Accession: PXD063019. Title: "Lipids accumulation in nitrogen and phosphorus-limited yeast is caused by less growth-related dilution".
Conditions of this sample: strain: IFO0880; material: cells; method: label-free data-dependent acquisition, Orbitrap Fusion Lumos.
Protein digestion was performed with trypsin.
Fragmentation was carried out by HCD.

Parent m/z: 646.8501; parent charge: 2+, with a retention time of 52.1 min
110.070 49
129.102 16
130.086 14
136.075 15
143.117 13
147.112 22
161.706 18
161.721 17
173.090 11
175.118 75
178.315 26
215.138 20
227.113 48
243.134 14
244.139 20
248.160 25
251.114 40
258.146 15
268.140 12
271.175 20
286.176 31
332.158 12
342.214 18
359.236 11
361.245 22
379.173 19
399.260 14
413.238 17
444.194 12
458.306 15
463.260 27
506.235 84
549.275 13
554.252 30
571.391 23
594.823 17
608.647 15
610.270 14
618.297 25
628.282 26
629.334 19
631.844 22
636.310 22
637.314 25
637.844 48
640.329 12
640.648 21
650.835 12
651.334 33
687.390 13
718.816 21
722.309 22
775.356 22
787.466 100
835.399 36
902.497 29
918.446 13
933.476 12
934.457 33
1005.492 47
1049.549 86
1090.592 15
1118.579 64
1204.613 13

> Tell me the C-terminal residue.
Arginine, i.e. R.

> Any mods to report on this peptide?
The answer is no.

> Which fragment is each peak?
175.118 [y1]; 359.236 [y3]; 458.306 [y4]; 571.391 [y5]; 787.466 [y7]; 902.497 [y8]; 1049.549 [y9]; 244.139 [b2]; 506.235 [b4]; 722.309 [b6]; 835.399 [b7]; 934.457 [b8]; 1005.492 [b9]; 1118.579 [b10]; 271.175 [y2-NH3]; 342.214 [y3-NH3]; 594.823 [y10-NH3++]; 227.113 [b2-NH3]; 637.844 [precursor-H2O++]; 215.138 [int(EI-CO)]; 243.134 [int(EI)]; 413.238 [int(EIVA)]

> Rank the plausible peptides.
SRFDSEIVALR
How sure: very high, 99%

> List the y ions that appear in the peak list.
y1, y3, y4, y5, y7, y8 and y9.

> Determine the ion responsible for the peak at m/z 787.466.
The ion y7 gives the peak at m/z 787.466; it corresponds to the last 7 residues (SEIVALR), charge 1+.